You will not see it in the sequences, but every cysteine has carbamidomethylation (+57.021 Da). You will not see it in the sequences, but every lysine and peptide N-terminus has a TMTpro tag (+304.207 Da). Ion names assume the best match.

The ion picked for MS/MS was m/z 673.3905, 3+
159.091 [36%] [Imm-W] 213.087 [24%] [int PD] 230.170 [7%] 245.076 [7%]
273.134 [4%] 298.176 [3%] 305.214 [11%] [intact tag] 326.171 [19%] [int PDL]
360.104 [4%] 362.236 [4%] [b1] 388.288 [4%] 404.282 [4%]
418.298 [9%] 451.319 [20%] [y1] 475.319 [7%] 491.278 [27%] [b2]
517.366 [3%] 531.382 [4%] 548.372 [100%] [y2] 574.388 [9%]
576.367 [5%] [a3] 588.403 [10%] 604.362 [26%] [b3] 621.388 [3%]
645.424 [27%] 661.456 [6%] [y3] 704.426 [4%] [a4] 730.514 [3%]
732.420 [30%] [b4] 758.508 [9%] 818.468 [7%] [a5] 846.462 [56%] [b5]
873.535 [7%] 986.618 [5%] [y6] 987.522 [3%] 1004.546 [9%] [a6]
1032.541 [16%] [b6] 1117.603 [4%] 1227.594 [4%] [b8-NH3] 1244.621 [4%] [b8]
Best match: GELQNWPDLLPK - confident, 99%
Formula: C81[13C]14H150N18[15N]4O25
Calculated mass: 2017.1494 Da
Precursor error: +0.2 ppm
Protein match: Transportin-1 (Tnpo1, Q8BFY9)
Precursor neutral mass: 2017.150 Da

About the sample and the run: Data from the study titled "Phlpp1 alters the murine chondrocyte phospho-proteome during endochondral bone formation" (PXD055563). The specimen is from Mus musculus. Sample details: material: chondrocytes; extract: total protein (unenriched); fraction: 09. The enzyme used for digestion was trypsin. MS/MS acquired on Orbitrap Fusion Lumos.